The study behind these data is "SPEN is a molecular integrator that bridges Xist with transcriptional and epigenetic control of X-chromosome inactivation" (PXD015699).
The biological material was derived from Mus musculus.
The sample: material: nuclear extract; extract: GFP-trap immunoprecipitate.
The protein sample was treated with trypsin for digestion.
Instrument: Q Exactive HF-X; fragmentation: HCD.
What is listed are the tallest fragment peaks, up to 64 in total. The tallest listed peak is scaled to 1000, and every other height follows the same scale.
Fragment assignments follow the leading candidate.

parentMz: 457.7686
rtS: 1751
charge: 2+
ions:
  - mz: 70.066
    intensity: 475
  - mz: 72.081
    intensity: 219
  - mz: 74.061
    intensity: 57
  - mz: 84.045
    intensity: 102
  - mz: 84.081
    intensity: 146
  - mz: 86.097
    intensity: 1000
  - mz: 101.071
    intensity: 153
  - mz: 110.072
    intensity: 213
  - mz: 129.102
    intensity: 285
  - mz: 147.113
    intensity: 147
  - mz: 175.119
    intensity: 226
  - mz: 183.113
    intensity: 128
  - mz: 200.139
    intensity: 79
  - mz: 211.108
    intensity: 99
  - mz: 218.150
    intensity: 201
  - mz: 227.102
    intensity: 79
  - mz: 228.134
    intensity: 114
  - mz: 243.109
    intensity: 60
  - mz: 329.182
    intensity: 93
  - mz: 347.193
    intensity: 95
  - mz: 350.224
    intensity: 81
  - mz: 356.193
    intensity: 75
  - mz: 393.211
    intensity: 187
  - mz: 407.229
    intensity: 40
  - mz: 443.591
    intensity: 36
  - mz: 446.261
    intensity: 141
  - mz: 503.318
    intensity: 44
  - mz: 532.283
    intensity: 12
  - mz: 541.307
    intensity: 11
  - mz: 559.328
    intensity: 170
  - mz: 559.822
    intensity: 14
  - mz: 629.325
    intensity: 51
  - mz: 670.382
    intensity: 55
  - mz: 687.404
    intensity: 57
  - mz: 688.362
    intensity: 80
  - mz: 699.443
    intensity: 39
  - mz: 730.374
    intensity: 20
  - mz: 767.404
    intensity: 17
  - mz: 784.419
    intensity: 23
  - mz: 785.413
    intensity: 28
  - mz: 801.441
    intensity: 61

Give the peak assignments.
147.113 y(1) +K
218.150 y(2) +A
347.193 y(3) +E
446.261 y(4) +V
687.404 y(6) +QL
801.441 y(7) +N
228.134 b(2) +LN
356.193 b(3) +Q
129.102 y(1)-H2O
329.182 y(3)-H2O
670.382 y(6)-NH3
784.419 y(7)-NH3
211.108 b(2)-NH3
200.139 a(2)
243.109 internal NQ
72.081 Imm-V
84.045 Imm-E-H2O
84.081 Imm-K-NH3
86.097 Imm-L/I
101.071 Imm-Q

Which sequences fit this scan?
LNQLVEAK (99%)

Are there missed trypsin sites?
It has none.

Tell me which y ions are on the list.
y1, y2, y3, y4, y6 and y7.

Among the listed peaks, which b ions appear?
b2 and b3.